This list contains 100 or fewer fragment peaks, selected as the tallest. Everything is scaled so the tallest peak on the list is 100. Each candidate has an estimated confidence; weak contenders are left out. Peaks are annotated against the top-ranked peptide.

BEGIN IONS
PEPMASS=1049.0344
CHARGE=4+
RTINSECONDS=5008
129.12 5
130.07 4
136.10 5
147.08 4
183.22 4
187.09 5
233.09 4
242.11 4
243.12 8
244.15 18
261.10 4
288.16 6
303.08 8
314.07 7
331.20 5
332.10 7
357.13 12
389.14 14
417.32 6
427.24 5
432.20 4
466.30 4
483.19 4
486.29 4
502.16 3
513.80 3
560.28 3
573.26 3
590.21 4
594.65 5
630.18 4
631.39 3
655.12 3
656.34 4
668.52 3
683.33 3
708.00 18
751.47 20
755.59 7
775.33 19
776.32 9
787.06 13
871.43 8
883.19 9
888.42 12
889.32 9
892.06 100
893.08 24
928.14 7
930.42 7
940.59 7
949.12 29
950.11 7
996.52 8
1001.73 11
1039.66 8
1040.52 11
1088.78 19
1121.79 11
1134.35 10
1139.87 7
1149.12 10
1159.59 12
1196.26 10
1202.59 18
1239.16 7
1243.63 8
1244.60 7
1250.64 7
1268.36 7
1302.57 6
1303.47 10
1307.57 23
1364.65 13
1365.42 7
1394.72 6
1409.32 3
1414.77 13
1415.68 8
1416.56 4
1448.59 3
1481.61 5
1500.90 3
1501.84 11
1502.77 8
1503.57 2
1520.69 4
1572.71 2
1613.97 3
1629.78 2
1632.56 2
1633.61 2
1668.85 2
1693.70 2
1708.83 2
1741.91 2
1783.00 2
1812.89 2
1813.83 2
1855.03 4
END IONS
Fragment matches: 136.10: Imm-Y, 187.09: b2, 288.16: b3, 303.08: y2, 357.13: b4-H2O, 432.20: y3, 560.28: y4, 573.26: b6-NH3, 590.21: b6, 708.00: y13++ or y20-H2O+++, 751.47: y14++, 775.33: y7, 776.32: y7 iso1, 787.06: y15++, 871.43: y8-NH3, 888.42: y8, 892.06: y24+++ or y17++, 930.42: b10, 949.12: y18++, 1001.73: y9, 1039.66: y28+++, 1088.78: y29+++, 1121.79: y30+++, 1134.35: y21++, 1149.12: b21++, 1159.59: y31+++, 1394.72: y25++, 1414.77: y13, 1415.68: y13 iso1, 1501.84: y14, 1520.69: b15, 1572.71: y15, 1632.56: y29++, 1668.85: y16-NH3, 1783.00: y17, 1812.89: b17, 1813.83: b17 iso1
Matches:
* ADTSSQGALVFLSKDYEIENQNPLASPTNTLLGSAKEQR: 99%
Mods: none; Formula: C180H290N50O65; Monoisotopic mass: 4192.0924 Da; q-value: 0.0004; From protein: FMR1-interacting protein NUFIP2 (Nufip2, Q5F2E7); Residues: 601-639; Protein's organism: Mus musculus; Order not shown by the fragments: A1-D2, S4-Q6, G7-A8, L12-K14, Y16-E17, E19-Q21, P23-L24, P27-T30, G33-A35, Q38-R39

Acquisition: Enzyme used for proteolysis: trypsin. Fragment spectra were generated by HCD and measured on Orbitrap Fusion. Low-resolution MS/MS; allow 0.5 m/z on fragment masses.